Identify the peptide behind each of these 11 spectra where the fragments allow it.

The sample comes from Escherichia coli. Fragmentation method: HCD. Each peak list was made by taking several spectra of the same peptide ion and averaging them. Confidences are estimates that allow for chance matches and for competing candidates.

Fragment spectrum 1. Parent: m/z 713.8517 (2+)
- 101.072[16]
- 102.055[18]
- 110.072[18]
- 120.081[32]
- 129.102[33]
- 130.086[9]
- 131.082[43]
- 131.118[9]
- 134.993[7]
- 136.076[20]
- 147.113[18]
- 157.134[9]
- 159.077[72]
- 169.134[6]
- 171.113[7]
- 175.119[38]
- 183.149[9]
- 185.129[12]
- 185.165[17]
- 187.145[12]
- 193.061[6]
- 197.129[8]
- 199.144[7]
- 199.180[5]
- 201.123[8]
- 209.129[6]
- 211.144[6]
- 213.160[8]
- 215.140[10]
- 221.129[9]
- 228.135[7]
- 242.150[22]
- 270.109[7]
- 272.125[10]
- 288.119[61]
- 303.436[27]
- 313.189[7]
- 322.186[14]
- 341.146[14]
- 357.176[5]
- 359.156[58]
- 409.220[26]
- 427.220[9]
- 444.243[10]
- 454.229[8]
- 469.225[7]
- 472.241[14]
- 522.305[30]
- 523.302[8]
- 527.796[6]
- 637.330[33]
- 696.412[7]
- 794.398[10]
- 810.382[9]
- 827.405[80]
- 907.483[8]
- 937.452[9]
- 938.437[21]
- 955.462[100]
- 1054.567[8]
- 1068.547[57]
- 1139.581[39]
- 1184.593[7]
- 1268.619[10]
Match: SAEALQW[Trp->Kynurenin]DLSFR, high
Monoisotopic mass: 1425.6888 Da
Share of listed intensity explained: 74%
Bond coverage: 10 of 11
Source protein: Ribonuclease E (rne, P21513)
Matched peaks: 175.119 is y1; 322.186 is y2; 409.220 is y3; 522.305 is y4; 637.330 is y5; 827.405 is y6; 955.462 is y7; 1068.547 is y8; 1139.581 is y9; 1268.619 is y10; 159.077 is b2; 288.119 is b3; 359.156 is b4; 472.241 is b5; 810.382 is y6-NH3; 937.452 is y7-H2O; 938.437 is y7-NH3; 469.225 is y7-H2O++; 270.109 is b3-H2O; 341.146 is b4-H2O; 454.229 is b5-H2O; 131.082 is a2; 444.243 is a5; 157.134 is int(AL-CO); 185.129 is int(AL); 201.123 is int(LS); 242.150 is int(LQ); 272.125 is int(AEA); 313.189 is int(ALQ); 101.072 is imm. Q; 102.055 is imm. E; 120.081 is imm. F; 523.302 is y4 13C

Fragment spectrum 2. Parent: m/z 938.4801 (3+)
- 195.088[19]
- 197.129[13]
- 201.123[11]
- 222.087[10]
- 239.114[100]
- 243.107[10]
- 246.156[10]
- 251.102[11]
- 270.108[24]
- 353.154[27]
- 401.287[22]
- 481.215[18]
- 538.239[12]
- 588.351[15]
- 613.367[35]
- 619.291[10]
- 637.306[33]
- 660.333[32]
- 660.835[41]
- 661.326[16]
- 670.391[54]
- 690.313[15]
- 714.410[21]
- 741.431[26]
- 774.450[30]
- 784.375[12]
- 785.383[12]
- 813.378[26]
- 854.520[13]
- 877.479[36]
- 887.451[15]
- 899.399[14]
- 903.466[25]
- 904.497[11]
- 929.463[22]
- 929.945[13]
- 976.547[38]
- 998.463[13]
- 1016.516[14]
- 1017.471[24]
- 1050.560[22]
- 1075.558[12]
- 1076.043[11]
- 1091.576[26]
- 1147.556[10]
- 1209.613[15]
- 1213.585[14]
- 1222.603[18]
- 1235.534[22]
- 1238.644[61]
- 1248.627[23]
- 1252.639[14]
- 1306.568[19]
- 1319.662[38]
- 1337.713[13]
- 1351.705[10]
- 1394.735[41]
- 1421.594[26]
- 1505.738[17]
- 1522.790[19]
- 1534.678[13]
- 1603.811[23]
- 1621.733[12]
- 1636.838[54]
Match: IFTEYR[Deamidated]KTHNQGVFDVYTPDILR, high
Monoisotopic mass: 2812.4184 Da
Share of listed intensity explained: 31%
Bond coverage: 12 of 22
Source protein: Formate acetyltransferase 1 (pflB, P09373)
Matched peaks: 401.287 is y3; 613.367 is y5; 714.410 is y6; 877.479 is y7; 976.547 is y8; 1091.576 is y9; 1238.644 is y10; 1337.713 is y11; 1394.735 is y12; 1522.790 is y13; 1636.838 is y14; 887.451 is y15++; 929.463 is y16-NH3++; 353.154 is int(THN); 481.215 is int(THNQ)

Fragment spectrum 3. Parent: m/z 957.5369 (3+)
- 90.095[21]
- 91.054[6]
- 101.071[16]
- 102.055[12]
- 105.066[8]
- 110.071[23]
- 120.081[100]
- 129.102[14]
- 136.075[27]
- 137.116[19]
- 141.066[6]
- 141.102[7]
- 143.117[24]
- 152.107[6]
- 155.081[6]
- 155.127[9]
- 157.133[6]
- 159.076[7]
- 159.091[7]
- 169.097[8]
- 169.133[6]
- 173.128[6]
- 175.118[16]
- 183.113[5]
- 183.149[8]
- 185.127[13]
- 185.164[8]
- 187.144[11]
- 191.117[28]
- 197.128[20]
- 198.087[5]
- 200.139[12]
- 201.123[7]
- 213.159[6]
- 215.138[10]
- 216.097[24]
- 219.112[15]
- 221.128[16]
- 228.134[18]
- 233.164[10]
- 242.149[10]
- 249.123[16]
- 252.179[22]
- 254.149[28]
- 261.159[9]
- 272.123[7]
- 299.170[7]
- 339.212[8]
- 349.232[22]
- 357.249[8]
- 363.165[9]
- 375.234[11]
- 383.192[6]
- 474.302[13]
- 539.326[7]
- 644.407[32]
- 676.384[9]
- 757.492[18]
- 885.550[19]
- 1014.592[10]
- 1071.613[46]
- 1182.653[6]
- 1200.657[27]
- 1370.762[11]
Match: INGEIR[Label:13C(6)15N(4)]AQEVR[Label:13C(6)15N(4)]LTGLEGEQLGIVSLR, fairly high
Monoisotopic mass: 2869.5888 Da
Share of listed intensity explained: 29%
Bond coverage: 11 of 25
Source protein: Translation initiation factor IF-3 (infC, P0A707)
Matched peaks: 175.118 is y1; 375.234 is y3; 474.302 is y4; 644.407 is y6; 757.492 is y7; 885.550 is y8; 1014.592 is y9; 1071.613 is y10; 1200.657 is y11; 1370.762 is y13; 228.134 is b2; 1182.653 is y11-H2O; 200.139 is a2; 299.170 is int(QLG); 101.071 is imm. Q; 102.055 is imm. E

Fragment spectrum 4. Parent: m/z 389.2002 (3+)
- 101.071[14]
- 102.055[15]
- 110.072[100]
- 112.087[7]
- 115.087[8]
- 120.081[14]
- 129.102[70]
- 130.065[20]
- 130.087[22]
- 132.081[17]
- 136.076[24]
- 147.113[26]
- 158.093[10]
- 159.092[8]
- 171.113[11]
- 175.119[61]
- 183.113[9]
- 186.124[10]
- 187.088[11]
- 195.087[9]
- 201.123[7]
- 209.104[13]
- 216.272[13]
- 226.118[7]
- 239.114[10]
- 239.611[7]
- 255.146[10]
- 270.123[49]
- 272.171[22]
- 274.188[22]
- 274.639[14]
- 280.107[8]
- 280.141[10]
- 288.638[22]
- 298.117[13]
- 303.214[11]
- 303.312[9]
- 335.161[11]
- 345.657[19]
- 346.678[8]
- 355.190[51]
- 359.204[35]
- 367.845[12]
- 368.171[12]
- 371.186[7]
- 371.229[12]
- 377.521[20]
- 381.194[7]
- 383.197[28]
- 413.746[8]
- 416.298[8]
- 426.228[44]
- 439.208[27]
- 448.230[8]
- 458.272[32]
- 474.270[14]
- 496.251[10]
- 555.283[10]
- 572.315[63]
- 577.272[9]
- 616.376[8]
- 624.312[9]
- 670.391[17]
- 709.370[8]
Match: QWAAHNVSPR, high
Monoisotopic mass: 1164.5788 Da
Share of listed intensity explained: 52%
Bond coverage: 7 of 9
Matched peaks: 175.119 is y1; 272.171 is y2; 359.204 is y3; 458.272 is y4; 572.315 is y5; 709.370 is y6; 355.190 is y6++; 426.228 is y8++; 158.093 is y1-NH3; 255.146 is y2-NH3; 555.283 is y5-NH3; 346.678 is y6-NH3++; 298.117 is b2-NH3; 368.171 is b3-H2O; 439.208 is b4-H2O; 288.638 is b5-H2O++; 345.657 is b6-H2O++; 101.071 is a1; 383.197 is p-H2O+++; 209.104 is int(AH); 280.141 is int(AAH); 110.072 is imm. H; 112.087 is imm. R-NH3; 159.092 is imm. W

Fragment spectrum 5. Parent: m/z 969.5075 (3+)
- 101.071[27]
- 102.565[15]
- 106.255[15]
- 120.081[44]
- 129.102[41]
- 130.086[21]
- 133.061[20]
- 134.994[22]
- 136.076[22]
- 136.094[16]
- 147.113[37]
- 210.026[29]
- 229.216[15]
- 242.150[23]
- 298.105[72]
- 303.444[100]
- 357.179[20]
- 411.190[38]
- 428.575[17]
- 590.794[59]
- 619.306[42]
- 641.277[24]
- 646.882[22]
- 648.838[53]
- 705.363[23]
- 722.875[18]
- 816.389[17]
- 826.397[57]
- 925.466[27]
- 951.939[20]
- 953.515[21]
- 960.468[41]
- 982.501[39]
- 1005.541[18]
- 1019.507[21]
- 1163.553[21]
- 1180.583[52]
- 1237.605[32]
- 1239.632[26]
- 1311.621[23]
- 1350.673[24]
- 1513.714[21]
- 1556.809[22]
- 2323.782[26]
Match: AGLADPNRPIGSFLFLGPTGVGKTELC[Trioxidation]K, high
Monoisotopic mass: 2905.5008 Da
Share of listed intensity explained: 59%
Bond coverage: 13 of 27
Source protein: Chaperone protein ClpB (clpB, P63284)
Matched peaks: 147.113 is y1; 298.105 is y2; 411.190 is y3; 641.277 is y5; 826.397 is y7; 925.466 is y8; 982.501 is y9; 1180.583 is y11; 590.794 is y11++; 1237.605 is y12; 619.306 is y12++; 1350.673 is y13; 242.150 is b3; 1005.541 is b10; 648.838 is b13++; 1556.809 is b15; 129.102 is y1-H2O; 130.086 is y1-NH3; 1163.553 is y11-NH3; 101.071 is a2; 357.179 is int(GLAD); 120.081 is imm. F

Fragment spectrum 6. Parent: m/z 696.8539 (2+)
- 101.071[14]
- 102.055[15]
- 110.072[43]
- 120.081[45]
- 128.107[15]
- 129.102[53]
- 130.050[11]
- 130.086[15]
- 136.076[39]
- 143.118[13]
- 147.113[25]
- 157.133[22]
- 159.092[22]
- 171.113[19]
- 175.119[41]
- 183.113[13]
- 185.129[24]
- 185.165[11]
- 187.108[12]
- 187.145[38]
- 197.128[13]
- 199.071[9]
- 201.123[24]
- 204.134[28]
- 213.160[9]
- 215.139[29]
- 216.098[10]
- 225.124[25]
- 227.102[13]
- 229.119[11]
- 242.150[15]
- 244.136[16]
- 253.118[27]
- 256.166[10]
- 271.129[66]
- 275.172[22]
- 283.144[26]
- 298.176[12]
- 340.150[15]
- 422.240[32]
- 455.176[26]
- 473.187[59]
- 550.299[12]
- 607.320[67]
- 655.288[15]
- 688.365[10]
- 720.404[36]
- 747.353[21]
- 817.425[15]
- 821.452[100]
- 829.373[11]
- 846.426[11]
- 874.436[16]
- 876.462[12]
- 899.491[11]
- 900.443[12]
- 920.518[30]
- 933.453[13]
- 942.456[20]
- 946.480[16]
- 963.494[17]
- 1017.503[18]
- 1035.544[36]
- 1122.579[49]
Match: [Acetyl]-DLSDVTLGQFAGK, high
Monoisotopic mass: 1391.6933 Da
Share of listed intensity explained: 62%
Bond coverage: 11 of 12
Source protein: Thiol peroxidase (tpx, P0A862)
Matched peaks: 147.113 is y1; 204.134 is y2; 275.172 is y3; 422.240 is y4; 550.299 is y5; 607.320 is y6; 720.404 is y7; 821.452 is y8; 920.518 is y9; 1035.544 is y10; 1122.579 is y11; 271.129 is b2; 473.187 is b4; 129.102 is y1-H2O; 130.086 is y1-NH3; 187.108 is y2-NH3; 253.118 is b2-H2O; 340.150 is b3-H2O; 455.176 is b4-H2O; 655.288 is b6-H2O; 130.050 is a1; 143.118 is int(LG-CO); 171.113 is int(LG); 183.113 is int(LS-H2O); 187.145 is int(TL-CO); 197.128 is int(TL-H2O); 201.123 is int(LS); 215.139 is int(TL); 101.071 is imm. Q; 120.081 is imm. F

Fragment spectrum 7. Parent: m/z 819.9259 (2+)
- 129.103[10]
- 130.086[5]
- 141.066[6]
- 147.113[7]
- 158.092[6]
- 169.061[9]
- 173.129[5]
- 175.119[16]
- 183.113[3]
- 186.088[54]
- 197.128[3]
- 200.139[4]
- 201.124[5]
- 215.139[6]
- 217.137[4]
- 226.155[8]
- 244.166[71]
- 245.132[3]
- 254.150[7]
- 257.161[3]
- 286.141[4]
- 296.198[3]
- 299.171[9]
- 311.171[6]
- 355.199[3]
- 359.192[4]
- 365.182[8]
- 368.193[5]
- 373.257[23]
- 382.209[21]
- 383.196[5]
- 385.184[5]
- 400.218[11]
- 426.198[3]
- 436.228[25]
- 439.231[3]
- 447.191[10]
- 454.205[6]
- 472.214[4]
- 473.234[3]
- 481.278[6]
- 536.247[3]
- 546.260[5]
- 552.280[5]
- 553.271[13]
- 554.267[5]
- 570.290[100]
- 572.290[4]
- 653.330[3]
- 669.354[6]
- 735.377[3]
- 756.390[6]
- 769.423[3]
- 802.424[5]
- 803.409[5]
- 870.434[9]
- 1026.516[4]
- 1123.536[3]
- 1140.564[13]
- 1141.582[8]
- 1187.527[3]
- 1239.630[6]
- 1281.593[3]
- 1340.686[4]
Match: ANITVNK[Formyl]NSVPNDPK, high
Monoisotopic mass: 1637.8373 Da
Share of listed intensity explained: 70%
Bond coverage: 13 of 14
Source protein: Serine hydroxymethyltransferase (glyA, P0A825)
Matched peaks: 147.113 is y1; 244.166 is y2; 359.192 is y3; 473.234 is y4; 570.290 is y5; 669.354 is y6; 756.390 is y7; 870.434 is y8; 1026.516 is y9; 1140.564 is y10; 1239.630 is y11; 1340.686 is y12; 186.088 is b2; 299.171 is b3; 400.218 is b4; 769.423 is b7; 129.103 is y1-H2O; 130.086 is y1-NH3; 226.155 is y2-H2O; 552.280 is y5-H2O; 1123.536 is y10-NH3; 169.061 is b2-NH3; 382.209 is b4-H2O; 383.196 is b4-NH3; 481.278 is b5-H2O; 158.092 is a2; 173.129 is int(TV-CO); 183.113 is int(TV-H2O); 197.128 is int(VP); 201.124 is int(TV); 215.139 is int(IT); 311.171 is int(VPN); 385.184 is int(NK[Formyl]N); 426.198 is int(VPND); 472.214 is int(NK[Formyl]NS); 1141.582 is y10 13C

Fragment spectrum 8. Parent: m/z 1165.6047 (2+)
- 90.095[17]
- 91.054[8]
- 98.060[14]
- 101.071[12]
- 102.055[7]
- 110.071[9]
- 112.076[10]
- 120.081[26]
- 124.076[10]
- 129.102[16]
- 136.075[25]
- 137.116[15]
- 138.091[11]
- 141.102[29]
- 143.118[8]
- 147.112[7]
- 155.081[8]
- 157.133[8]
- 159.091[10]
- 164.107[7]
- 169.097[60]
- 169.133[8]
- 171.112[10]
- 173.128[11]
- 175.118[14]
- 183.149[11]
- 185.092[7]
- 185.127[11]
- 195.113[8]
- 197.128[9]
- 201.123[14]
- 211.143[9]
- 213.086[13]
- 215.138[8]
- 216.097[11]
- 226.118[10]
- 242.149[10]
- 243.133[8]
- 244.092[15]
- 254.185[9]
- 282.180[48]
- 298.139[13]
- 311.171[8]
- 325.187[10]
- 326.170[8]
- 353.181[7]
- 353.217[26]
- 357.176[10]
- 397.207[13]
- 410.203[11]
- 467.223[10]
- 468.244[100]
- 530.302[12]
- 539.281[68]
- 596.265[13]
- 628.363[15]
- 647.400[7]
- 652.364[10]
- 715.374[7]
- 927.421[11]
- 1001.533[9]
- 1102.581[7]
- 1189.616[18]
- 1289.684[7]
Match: AGLA[Trimethyl]DAIC[Carbamidomethyl]DLVSTGATLEANGLR, fairly high
Monoisotopic mass: 2329.1948 Da
Share of listed intensity explained: 9%
Bond coverage: 6 of 22
Source protein: ATP phosphoribosyltransferase (hisG, P60757)
Matched peaks: 175.118 is y1; 530.302 is y5; 1001.533 is y10; 1102.581 is y11; 1189.616 is y12; 242.149 is b3; 101.071 is a2; 102.055 is imm. E

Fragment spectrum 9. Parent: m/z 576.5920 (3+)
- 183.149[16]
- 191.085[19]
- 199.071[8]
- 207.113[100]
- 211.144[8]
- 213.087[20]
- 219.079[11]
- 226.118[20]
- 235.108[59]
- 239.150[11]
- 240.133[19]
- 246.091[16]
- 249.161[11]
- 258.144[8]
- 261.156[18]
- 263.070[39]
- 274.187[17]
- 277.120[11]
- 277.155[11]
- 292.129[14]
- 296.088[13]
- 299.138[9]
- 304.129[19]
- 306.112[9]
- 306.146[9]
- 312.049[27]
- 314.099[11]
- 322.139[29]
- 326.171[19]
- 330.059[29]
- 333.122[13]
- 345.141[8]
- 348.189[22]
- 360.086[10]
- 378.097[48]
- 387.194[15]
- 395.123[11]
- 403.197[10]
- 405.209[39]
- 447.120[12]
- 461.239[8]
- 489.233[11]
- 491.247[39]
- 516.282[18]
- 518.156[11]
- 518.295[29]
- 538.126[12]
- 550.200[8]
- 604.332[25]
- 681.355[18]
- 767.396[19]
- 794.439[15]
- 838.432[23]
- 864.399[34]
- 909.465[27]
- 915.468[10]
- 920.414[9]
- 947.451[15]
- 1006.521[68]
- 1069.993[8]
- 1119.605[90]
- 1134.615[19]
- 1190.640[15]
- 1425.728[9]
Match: M[Oxidation]DDC[Carbamidomethyl]APIAAYISQEK, high
Monoisotopic mass: 1726.7542 Da
Share of listed intensity explained: 34%
Bond coverage: 9 of 14
Source protein: Protein GlcG (glcG, P0AEQ1)
Matched peaks: 491.247 is y4; 604.332 is y5; 767.396 is y6; 838.432 is y7; 909.465 is y8; 1119.605 is y10; 1190.640 is y11; 489.233 is y13+++; 263.070 is b2; 378.097 is b3; 538.126 is b4; 258.144 is y2-H2O; 387.194 is y3-NH3; 199.071 is b2-CH4SO; 314.099 is b3-CH4SO; 360.086 is b3-H2O; 306.146 is int(AAY); 345.141 is int(SQE); 348.189 is int(AYI); 516.282 is int(PIAAY)

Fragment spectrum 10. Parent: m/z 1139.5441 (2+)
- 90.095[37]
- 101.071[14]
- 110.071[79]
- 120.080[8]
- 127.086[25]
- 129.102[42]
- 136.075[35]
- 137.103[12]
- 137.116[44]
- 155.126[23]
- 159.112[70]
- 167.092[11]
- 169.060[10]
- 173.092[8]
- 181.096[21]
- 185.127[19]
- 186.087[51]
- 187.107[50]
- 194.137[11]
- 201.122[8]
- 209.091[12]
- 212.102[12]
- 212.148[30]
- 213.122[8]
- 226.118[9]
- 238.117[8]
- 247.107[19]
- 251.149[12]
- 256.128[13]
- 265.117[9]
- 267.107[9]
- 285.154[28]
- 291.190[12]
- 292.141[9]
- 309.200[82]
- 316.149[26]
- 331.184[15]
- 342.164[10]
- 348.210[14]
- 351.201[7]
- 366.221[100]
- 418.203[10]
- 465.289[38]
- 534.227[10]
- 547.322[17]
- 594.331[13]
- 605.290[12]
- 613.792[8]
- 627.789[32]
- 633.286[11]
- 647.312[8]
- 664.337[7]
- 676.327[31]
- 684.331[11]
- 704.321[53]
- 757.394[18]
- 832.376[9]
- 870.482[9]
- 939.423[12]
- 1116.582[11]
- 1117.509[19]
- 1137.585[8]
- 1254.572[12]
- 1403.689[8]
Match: SVEYM[Carbamidomethyl]AAQGVEH[Carbamidomethyl]LYEVGPGK, very low; alternatively SVEYM[Carbamidomethyl]AAQGVEHLYE[Carbamidomethyl]VGPGK, very low; alternatively SVEYM[Carbamidomethyl]AAQGVE[Carbamidomethyl]HLYEVGPGK, very low
The doubt is over which residue is modified.
Matched peaks (top candidate): 187.107 is b2; 316.149 is b3; 129.102 is y1-H2O; 159.112 is a2; 101.071 is imm. Q; 110.071 is imm. H; 136.075 is imm. Y

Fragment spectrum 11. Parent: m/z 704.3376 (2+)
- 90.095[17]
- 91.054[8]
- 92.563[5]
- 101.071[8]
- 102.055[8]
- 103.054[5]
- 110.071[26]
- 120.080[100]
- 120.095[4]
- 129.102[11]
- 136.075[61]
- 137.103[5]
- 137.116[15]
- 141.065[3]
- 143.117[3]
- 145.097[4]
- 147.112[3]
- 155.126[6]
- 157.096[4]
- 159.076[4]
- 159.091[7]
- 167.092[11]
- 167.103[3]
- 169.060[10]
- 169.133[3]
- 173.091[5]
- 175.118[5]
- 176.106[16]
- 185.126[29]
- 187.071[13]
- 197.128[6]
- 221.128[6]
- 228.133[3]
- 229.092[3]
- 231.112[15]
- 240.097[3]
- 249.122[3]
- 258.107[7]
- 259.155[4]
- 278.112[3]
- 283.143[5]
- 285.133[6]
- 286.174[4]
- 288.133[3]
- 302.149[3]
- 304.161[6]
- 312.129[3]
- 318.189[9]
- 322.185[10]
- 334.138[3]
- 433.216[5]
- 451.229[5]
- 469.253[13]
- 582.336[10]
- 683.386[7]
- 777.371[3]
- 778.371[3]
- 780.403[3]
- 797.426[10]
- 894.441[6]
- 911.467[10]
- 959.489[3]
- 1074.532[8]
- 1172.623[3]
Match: EGFYNNTIFHR[Label:13C(6)15N(4)], high
Monoisotopic mass: 1406.6607 Da
Share of listed intensity explained: 58%
Bond coverage: 9 of 10
Source protein: Peptidyl-prolyl cis-trans isomerase B (ppiB, P23869)
Matched peaks: 185.126 is y1; 322.185 is y2; 469.253 is y3; 582.336 is y4; 683.386 is y5; 797.426 is y6; 911.467 is y7; 1074.532 is y8; 187.071 is b2; 334.138 is b3; 780.403 is y6-NH3; 894.441 is y7-NH3; 169.060 is b2-H2O; 102.055 is a1; 159.076 is a2; 229.092 is int(NN); 278.112 is int(YN); 285.133 is int(FH); 110.071 is imm. H; 120.080 is imm. F; 136.075 is imm. Y